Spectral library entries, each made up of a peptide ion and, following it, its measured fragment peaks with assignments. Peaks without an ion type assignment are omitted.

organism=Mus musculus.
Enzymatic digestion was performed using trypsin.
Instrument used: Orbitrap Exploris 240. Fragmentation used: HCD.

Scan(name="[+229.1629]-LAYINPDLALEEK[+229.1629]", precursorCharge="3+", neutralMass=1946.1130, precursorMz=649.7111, Mz=[136.076, 185.092, 212.103, 213.087, 228.134, 230.169, 326.170, 327.130, 343.254, 376.275, 414.291, 487.307, 505.318, 549.360, 577.354, 616.350, 634.360, 662.443, 690.438, 747.444, 776.485, 804.481, 818.481, 931.568, 1016.560], i=[97, 90, 66, 652, 63, 395, 131, 90, 99, 475, 250, 69, 549, 80, 774, 105, 659, 60, 622, 393, 67, 999, 280, 61, 454], ion=["imm. Y", "internal-PD-CO", "internal-NP", "internal-PD", "internal-IN", "intact tag", "internal-PDL", "internal-NPD", "b(1)", "y(1)", "b(2)", "y(2)-H2O", "y(2)", "a(3)", "b(3)", "y(3)-H2O", "y(3)", "a(4)", "b(4)", "y(4)", "a(5)", "b(5)", "y(5)", "y(6)", "b(7)"])
Match probability: 0.99

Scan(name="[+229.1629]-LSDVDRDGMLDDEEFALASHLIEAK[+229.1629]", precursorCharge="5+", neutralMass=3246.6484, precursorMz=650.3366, Mz=[110.071, 120.081, 230.169, 338.182, 376.276, 409.219, 447.313, 549.328, 576.356, 605.872, 609.802, 641.390, 641.892, 689.438, 723.859, 781.369, 802.523, 845.892, 910.415], i=[433, 999, 234, 86, 490, 132, 210, 90, 219, 97, 146, 81, 81, 257, 147, 425, 118, 191, 305], ion=["imm. H", "imm. F", "intact tag", "internal-SHL", "y(1)", "internal-LASH", "y(2)", "y(8)²⁺", "y(3)", "y(9)²⁺", "b(9)²⁺", "y(10)²⁺", "y(10)²⁺ isotope", "y(4)", "b(11)²⁺", "b(12)²⁺", "y(5)", "b(13)²⁺", "b(14)²⁺"])
Match probability: 0.99

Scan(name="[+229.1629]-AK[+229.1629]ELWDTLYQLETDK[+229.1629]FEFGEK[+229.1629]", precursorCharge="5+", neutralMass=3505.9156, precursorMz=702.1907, Mz=[120.081, 136.076, 230.170, 292.129, 376.275, 394.258, 450.799, 543.838, 562.339, 601.352, 642.871, 651.876, 671.891, 699.412, 708.418, 729.405, 779.929, 789.950, 835.443, 838.449, 844.450, 853.979, 900.992, 956.509, 965.020, 985.518], i=[168, 672, 208, 89, 186, 62, 111, 147, 225, 742, 382, 999, 224, 157, 807, 81, 288, 212, 105, 63, 365, 188, 278, 88, 70, 56], ion=["imm. F", "imm. Y", "intact tag", "internal-YQ", "y(1)", "b(3)²⁺", "b(4)²⁺", "b(5)²⁺", "y(3)", "b(6)²⁺", "b(7)-H2O²⁺", "b(7)²⁺", "y(7)²⁺", "b(8)-H2O²⁺", "b(8)²⁺", "y(8)²⁺", "y(9)²⁺", "b(9)²⁺", "y(10)-H2O²⁺", "y(5)", "y(10)²⁺", "b(10)²⁺", "y(11)²⁺", "y(12)-NH3²⁺", "y(12)²⁺", "y(6)"])
Match probability: 0.99

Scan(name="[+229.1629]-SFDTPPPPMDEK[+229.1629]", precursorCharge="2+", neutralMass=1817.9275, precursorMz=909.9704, Mz=[195.112, 230.170, 289.207, 317.202, 376.275, 436.275, 441.180, 464.270, 473.248, 505.318, 521.775, 538.232, 570.301, 579.296, 620.345, 635.284, 652.349, 662.333, 680.344, 733.370, 751.384, 759.386, 777.396, 848.437, 874.451, 927.481, 945.490, 1042.542, 1139.595, 1240.643], i=[41, 336, 44, 140, 132, 65, 45, 82, 157, 314, 102, 46, 97, 999, 77, 84, 119, 84, 359, 125, 39, 78, 106, 216, 44, 37, 594, 530, 420, 84], ion=["internal-PP", "intact tag", "a(1)", "b(1)", "y(1)", "a(2)", "internal-PPMD", "b(2)", "y(6)²⁺", "y(2)", "y(7)²⁺", "internal-PPPMD", "y(8)²⁺", "b(3)", "y(3)", "internal-PPPPMD", "a(4)", "b(4)-H2O", "b(4)", "y(4)-H2O", "y(4)", "b(5)-H2O", "b(5)", "y(5)", "b(6)", "y(6)-H2O", "y(6)", "y(7)", "y(8)", "y(9)"])
Match probability: 0.99